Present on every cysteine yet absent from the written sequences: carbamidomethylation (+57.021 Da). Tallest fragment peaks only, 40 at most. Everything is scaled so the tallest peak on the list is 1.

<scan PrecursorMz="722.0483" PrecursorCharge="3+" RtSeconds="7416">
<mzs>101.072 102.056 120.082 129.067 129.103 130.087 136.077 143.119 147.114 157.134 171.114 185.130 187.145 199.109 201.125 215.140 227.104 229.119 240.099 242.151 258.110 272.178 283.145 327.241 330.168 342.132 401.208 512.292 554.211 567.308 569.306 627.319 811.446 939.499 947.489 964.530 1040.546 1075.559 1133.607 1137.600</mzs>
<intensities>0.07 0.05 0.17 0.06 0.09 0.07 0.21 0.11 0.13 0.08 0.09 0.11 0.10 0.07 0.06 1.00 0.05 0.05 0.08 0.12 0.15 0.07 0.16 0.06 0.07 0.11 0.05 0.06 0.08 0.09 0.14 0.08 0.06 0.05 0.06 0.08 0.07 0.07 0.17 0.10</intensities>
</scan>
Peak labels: 102.056 = imm E, 120.082 = imm F, 129.103 = y1-18, 130.087 = y1-17, 136.077 = imm Y, 147.114 = y1, 258.110 = b3-18, 330.168 = LTD internal, 567.308 = y9(2+), 1133.607 = y9
Candidate peptides: {"SSTLTDIALEPEYHSIFIK": 0.60}
Precursor neutral mass: 2163.123 Da

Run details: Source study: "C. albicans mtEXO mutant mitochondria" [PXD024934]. The sample derives from Candida albicans. Sample details: material: isolated mitochondria; extract: FASP trypsin digest. The protease used was trypsin. Which instrument and fragmentation? LTQ Orbitrap Elite and HCD.